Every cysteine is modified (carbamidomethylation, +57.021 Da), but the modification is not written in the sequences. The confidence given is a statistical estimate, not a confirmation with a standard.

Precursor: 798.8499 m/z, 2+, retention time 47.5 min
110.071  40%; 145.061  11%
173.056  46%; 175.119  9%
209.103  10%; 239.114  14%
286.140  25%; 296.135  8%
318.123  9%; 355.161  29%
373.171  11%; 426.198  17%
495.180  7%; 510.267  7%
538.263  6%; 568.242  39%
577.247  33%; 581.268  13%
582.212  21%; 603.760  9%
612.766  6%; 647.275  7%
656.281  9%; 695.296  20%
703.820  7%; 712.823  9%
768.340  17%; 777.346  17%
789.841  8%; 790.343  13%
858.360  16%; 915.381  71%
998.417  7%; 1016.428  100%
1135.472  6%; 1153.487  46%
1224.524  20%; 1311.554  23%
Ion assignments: 1016.428 [y8], 915.381 [y7], 1153.487 [y9], 173.056 [b1], 110.071 [H immonium], 568.242 [y9-H2O^2+], 577.247 [y9^2+], 355.161 [b3-H2O], 286.140 [b2], 1311.554 [y11], 582.212 [y4], 1224.524 [y10], 695.296 [y5], 426.198 [b4-H2O], 858.360 [y6], 239.114 [internal-HT], 790.343 [p-H2O^2+ iso1], 581.268 [b5], 145.061 [a1], 373.171 [b3], 209.103 [internal-AH], 175.119 [y1], 656.281 [y11^2+], 603.760 [y10-H2O^2+], 318.123 [y2-NH3], 712.823 [y12^2+], 296.135 [internal-SAH], 789.841 [p-H2O^2+], 998.417 [y8-H2O], 647.275 [y11-H2O^2+], 495.180 [y3], 703.820 [y12-H2O^2+], 1135.472 [y9-H2O], 612.766 [y10^2+]
Putative peptide: [Carbamyl]-ELSAHTGYLSCCR 0.99
Modifications: carbamylation on the N-terminus
Molecular formula: C64H101N21O23S2
Precursor error: +2.0 ppm
Protein's organism: Homo sapiens
Observed mass: 1595.685 Da
Stretches of unproven order: none

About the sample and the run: The sample originates from Homo sapiens. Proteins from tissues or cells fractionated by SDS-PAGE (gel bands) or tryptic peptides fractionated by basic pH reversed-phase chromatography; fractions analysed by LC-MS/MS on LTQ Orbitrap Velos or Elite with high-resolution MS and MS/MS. The sample: clinical group: histologically normal; time: adult; material: retina; extract: basic reversed-phase peptide fractionation; method: basic reversed-phase fractionation, LTQ Orbitrap Elite; fraction: 07. Peptides were produced with trypsin as the protease. The fragmentation method was HCD.